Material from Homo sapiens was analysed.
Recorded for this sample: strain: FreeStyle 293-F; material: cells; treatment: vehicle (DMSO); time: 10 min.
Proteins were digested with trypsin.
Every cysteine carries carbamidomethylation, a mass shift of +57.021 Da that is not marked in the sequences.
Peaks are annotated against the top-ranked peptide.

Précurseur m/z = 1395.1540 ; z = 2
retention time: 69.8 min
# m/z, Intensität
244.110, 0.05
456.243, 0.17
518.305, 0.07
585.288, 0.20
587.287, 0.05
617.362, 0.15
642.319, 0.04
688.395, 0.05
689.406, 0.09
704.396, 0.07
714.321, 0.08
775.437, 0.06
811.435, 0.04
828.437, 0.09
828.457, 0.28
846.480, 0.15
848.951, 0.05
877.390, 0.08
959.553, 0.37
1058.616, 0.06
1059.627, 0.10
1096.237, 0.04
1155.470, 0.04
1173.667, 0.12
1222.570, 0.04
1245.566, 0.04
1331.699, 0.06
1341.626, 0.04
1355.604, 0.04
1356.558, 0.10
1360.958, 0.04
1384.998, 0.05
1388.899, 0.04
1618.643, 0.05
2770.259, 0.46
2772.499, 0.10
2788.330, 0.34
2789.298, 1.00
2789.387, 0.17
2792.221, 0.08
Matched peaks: 456.24 = y4; 585.29 = y5; 714.32 = y6; 877.39 = y7; 1155.47 = y9; 1356.56 = y11; 1245.57 = y22++; 518.31 = b5; 617.36 = b6; 688.40 = b7; 775.44 = b8; 846.48 = b9; 959.55 = b10; 1058.62 = b11; 828.46 = b9-H2O; 2789.30 = prec
Best hit: SVLFAVASALVNCTNSYDYEEPDPK
Chance of being right: 99%
Molecular formula: C123H185N29O43S
Monoisotopic mass: 2788.2902 Da
Backbone bonds with an ion: 14 of 24
From protein: Protein unc-45 homolog A (UNC45A, Q9H3U1)
Neutral mass: 2788.293 Da
Stretches of unproven order: S1-L3, F4-A5, N12-T14, N15-S16, Y17-D18, P22-K25